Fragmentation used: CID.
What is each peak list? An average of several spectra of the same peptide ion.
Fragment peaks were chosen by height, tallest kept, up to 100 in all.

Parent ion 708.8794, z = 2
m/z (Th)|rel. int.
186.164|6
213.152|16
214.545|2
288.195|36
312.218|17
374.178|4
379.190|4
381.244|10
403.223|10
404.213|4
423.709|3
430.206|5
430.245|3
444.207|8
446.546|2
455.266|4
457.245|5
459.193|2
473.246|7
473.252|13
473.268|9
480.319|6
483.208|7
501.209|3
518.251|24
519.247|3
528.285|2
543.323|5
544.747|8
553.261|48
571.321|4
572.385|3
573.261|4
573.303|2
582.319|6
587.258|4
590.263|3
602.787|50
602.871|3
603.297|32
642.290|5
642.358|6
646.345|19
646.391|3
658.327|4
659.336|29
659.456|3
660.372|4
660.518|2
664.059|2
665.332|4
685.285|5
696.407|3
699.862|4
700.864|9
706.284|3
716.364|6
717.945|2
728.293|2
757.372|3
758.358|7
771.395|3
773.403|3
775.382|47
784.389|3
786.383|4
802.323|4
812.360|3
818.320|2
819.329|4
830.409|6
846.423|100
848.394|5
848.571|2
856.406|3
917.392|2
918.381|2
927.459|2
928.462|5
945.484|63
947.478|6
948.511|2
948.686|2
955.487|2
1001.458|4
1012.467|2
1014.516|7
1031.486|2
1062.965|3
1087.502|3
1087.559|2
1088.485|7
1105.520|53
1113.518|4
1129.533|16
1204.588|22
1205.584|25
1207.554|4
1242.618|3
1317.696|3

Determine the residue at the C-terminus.
Arginine, written R.

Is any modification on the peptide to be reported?
Yes. Modification entry: carbamidomethylation on C4.

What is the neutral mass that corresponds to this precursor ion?
1415.744 Da, which is the difference m/z − 1.00728 multiplied by 2.

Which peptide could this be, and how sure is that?
1) VLVC(cam)VAEKDDLR - 0.99

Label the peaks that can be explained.
mz,ion
213.152,b2
288.195,y2
312.218,b3
379.190,y6-18^2
403.223,y3
423.709,y7^2
430.206,int VC(cam)VA
444.207,int AEKD
473.252,y8^2
518.251,y4
519.247,y4 13C
543.323,a5
544.747,y9-17^2
553.261,y9^2
571.321,b5
602.787,y10^2
603.297,y10^2 13C
642.358,b6
646.345,y5
659.336,y11^2
699.862,p-18^2
757.372,y6-18
758.358,y6-17
771.395,b7
775.382,y6
846.423,y7
927.459,y8-18
928.462,y8-17
945.484,y8
1014.516,b9
1087.502,y9-18
1088.485,y9-17
1105.520,y9
1129.533,b10
1204.588,y10
1205.584,y10 13C
1242.618,b11
1317.696,y11

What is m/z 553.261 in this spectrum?
You are looking at y9^2 at m/z 553.261, which corresponds to the last 9 residues (CVAEKDDLR), charge 2+.

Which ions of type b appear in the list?
b2, b3, b5, b6, b7, b9, b10 and b11.

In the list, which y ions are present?
y2, y3, y4, y5, y6, y7, y8, y9, y10 and y11.